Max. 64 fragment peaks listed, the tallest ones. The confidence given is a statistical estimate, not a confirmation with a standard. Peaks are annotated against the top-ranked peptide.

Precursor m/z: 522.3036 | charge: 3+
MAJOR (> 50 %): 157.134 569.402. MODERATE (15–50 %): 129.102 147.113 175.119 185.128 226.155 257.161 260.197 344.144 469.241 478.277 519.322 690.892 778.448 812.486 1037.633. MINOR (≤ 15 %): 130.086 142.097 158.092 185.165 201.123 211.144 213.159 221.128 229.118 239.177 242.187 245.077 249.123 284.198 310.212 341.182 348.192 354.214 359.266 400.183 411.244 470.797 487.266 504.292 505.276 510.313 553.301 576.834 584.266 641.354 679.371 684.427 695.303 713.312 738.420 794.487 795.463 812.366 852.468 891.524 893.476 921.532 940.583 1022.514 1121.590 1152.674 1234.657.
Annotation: y1-H2O 129.102, y1-NH3 130.086, y1 147.113, a2 157.134, b2 185.128, int(LV-CO) 185.165, int(VE-CO) 201.123, int(PL) 211.144, int(LV) 213.159, int(PK) 226.155, int(VE) 229.118, y2-H2O 242.187, int(ED) 245.077, int(KQ) 257.161, y2 260.197, b3 284.198, int(PLV) 310.212, int(DPK) 341.182, int(VED) 344.144, int(PKQ) 354.214, y3 359.266, int(DPKQ) 469.241, y8^2 470.797, y9-H2O^2 510.313, y9^2 519.322, y5 569.402, y10^2 576.834, y11^2 641.354, y6 684.427, y12^2 690.892, y13-H2O^2 738.420, y7-NH3 795.463, y7 812.486, y8 940.583, y9 1037.633, y10 1152.674
Peptide call: ALVEDPKQDPLVLK
Estimated confidence: confident, 99%
Other possibilities: nothing close
PTMs: none | Molecular formula: C71H121N17O22 | Calculated monoisotopic mass: 1563.8872 Da | Precursor error: +1.1 ppm | Matched intensity: 75% | Backbone bonds with an ion: 11 of 13 | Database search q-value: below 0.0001 | Organism: Sordaria macrospora | Measured neutral mass: 1563.889 Da | Order not shown by the fragments: A1-L2, P10-L11

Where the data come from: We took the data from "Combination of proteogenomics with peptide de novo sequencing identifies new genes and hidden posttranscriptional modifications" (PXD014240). Biological source: Sordaria macrospora. Experimental condition: strain: R19027 (wild type); genotype: wild type; genome: PRJNA391581; material: mycelium; time: 7 days; medium: BMM liquid medium; method: trypsin digestion, pH 8. Digestion: trypsin.